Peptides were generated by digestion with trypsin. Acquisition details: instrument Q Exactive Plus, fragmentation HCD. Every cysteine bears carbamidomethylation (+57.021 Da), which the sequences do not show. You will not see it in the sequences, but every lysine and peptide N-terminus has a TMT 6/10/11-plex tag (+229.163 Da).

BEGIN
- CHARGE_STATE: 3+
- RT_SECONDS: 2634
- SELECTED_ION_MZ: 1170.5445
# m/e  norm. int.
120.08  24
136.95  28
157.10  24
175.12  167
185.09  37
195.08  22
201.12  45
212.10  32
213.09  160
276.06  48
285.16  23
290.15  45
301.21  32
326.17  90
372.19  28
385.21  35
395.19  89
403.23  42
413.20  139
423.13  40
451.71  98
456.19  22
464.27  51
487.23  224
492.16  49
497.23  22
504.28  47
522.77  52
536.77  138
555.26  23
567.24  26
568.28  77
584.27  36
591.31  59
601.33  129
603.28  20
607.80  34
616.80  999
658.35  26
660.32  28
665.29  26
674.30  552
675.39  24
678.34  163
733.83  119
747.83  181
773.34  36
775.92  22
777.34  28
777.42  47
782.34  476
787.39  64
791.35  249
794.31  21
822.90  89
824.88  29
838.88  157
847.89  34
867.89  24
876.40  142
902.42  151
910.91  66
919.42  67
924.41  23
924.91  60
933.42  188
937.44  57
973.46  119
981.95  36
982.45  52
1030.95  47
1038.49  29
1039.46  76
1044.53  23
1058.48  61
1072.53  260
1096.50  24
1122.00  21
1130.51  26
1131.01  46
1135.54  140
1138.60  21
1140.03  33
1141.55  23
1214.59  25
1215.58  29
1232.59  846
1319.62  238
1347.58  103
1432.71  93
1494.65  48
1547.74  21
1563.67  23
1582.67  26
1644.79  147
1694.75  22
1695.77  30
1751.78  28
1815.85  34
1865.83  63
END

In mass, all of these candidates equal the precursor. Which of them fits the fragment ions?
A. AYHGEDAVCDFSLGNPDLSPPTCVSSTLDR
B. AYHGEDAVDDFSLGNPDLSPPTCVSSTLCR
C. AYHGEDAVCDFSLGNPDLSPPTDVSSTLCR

Candidate A, AYHGEDAVCDFSLGNPDLSPPTCVSSTLDR. Matched b and y ions by option: 44 for A, 14 for B and 38 for C.

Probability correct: 99%
Annotation: {"120.08": "F immonium", "157.10": "int SP-CO", "175.12": "y_1", "185.09": "int SP", "201.12": "int SL", "212.10": "int NP", "213.09": "int PD", "276.06": "int CD", "285.16": "int LGN", "290.15": "y_2", "301.21": "b_1", "326.17": "int PDL", "372.19": "int SLGN", "403.23": "y_3", "413.20": "int PDLS", "423.13": "int CDF", "451.71": "b_6 2+", "456.19": "int PPTC", "464.27": "b_2", "487.23": "b_7 2+", "504.28": "y_4", "536.77": "b_8 2+", "555.26": "int PPTCV", "568.28": "y_10 2+", "591.31": "y_5", "601.33": "b_3", "607.80": "y_11-H2O 2+", "616.80": "y_11 2+", "658.35": "b_4", "660.32": "y_12 2+", "665.29": "b_10-H2O 2+", "674.30": "b_10 2+", "678.34": "y_6", "747.83": "b_11 2+", "777.42": "y_7", "782.34": "b_12-H2O 2+", "787.39": "b_5", "791.35": "b_12 2+", "822.90": "y_15 2+", "838.88": "b_13-H2O 2+", "847.89": "b_13 2+", "876.40": "b_14 2+", "902.42": "b_6", "919.42": "y_8-H2O", "924.41": "b_15-H2O 2+", "924.91": "b_15-NH3 2+", "933.42": "b_15 2+", "937.44": "y_8", "973.46": "b_7", "981.95": "b_16 2+", "982.45": "b_16 2+ M+1", "1030.95": "b_17-NH3 2+", "1038.49": "y_9", "1039.46": "b_17 2+", "1044.53": "a_8", "1072.53": "b_8", "1130.51": "b_19-H2O 2+", "1131.01": "b_19-NH3 2+", "1135.54": "y_10", "1214.59": "y_11-H2O", "1232.59": "y_11", "1319.62": "y_12", "1347.58": "b_10", "1432.71": "y_13", "1494.65": "b_11", "1547.74": "y_14", "1563.67": "b_12-H2O", "1644.79": "y_15", "1694.75": "b_13", "1695.77": "b_13 M+1", "1751.78": "b_14", "1815.85": "y_17", "1865.83": "b_15"}